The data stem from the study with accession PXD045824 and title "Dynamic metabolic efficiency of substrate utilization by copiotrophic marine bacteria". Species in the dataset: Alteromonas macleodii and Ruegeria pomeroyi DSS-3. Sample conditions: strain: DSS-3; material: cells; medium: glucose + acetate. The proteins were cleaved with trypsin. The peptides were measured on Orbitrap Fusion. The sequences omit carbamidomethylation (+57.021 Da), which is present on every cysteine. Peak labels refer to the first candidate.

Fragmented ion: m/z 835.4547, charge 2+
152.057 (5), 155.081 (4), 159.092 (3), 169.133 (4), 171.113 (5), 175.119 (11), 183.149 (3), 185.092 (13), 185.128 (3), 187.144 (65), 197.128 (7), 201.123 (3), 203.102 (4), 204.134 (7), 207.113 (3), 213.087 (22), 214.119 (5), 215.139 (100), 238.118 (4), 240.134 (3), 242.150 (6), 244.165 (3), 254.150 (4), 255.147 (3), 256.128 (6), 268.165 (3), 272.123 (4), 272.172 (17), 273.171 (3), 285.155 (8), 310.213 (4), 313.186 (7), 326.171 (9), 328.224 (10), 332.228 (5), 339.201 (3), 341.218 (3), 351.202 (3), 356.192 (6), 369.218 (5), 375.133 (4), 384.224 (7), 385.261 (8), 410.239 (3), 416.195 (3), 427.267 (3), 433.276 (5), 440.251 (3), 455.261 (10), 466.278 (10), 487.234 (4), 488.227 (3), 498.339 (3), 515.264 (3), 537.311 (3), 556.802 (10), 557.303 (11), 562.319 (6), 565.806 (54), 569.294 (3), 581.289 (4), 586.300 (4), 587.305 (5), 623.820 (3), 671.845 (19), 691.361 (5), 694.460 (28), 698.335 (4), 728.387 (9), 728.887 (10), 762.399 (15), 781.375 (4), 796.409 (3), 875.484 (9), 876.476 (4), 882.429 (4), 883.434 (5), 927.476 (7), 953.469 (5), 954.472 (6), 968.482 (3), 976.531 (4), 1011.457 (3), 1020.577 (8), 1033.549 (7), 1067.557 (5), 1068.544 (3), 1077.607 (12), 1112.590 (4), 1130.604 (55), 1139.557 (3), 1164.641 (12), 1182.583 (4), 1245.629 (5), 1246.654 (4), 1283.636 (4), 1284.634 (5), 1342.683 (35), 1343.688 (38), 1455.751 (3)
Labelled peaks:
* 204.134 = y2 +GK
* 332.228 = y3 +K
* 433.276 = y4 +T
* 562.319 = y5 +E
* 691.361 = y6 +E
* 762.399 = y7 +A
* 875.484 = y8 +L
* 976.531 = y9 +T
* 1033.549 = y10 +G
* 1130.604 = y11 +P
* 565.806 = y11^2
* 1245.629 = y12 +D
* 1342.683 = y13 +P
* 671.845 = y13^2
* 728.387 = y14^2 +L
* 215.139 = b2 +TL
* 328.224 = b3 +L
* 1112.590 = y11-H2O
* 556.802 = y11-H2O^2
* 197.128 = b2-H2O
* 310.213 = b3-H2O
* 187.144 = a2
* 155.081 = internal-PG
* 185.092 = internal-PD-CO
* 185.128 = internal-LA
* 213.087 = internal-PD
* 238.118 = internal-PGT-H2O
* 256.128 = internal-PGT
* 326.171 = internal-LPD
* 440.251 = internal-PGTLA
* 569.294 = internal-PGTLAE
* 581.289 = internal-PDPGTL
* 557.303 = y11-H2O^2 13C
* 728.887 = y14^2 13C
* 1343.688 = y13 13C
Top hit: TLLPDPGTLAEETKGK - secure
Modified residues: none; Mass error: +0.9 ppm; Share of listed intensity explained: 62%; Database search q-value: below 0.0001; Organism: Ruegeria pomeroyi; Observed mass: 1668.895 Da; Order taken from the database: T1-L2, G15-K16
Likely also present: AVTLTDLASEEAPPPR (2+), giving b2 171.113, y1 175.119, y2 272.172, y4 466.278, y5 537.311, y8 882.429, y9 953.469